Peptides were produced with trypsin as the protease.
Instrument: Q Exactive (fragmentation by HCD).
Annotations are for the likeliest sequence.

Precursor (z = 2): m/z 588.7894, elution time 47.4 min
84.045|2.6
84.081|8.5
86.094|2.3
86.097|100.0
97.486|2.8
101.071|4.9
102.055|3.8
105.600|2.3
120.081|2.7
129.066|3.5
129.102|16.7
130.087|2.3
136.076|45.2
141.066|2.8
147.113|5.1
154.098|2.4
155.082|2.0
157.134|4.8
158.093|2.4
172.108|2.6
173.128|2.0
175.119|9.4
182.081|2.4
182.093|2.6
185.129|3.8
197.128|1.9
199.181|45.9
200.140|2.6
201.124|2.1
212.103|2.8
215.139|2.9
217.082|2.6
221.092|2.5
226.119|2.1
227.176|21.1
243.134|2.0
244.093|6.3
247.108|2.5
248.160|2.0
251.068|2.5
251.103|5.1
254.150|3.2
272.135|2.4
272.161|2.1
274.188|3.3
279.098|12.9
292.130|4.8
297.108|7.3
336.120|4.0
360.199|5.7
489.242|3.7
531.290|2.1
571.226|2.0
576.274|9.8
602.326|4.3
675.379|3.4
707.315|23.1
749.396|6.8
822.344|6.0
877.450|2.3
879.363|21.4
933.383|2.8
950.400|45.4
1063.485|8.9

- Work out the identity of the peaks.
  175.119: y1 +R
360.199: y3 +AN
489.242: y4 +E
576.274: y5 +S
707.315: y6 +M
822.344: y7 +D
879.363: y8 +G
950.400: y9 +A
1063.485: y10 +L
227.176: b2 +IL
158.093: y1-NH3
272.135: y2-NH3
199.181: a2
101.071: internal-AG-CO
129.066: internal-AG
157.134: internal-LA-CO
185.129: internal-LA
217.082: internal-SE
244.093: internal-AGD
84.045: imm. E-H2O
86.097: imm. L/I
102.055: imm. E

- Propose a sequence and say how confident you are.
  #1 ILAGDMSEANR (99%)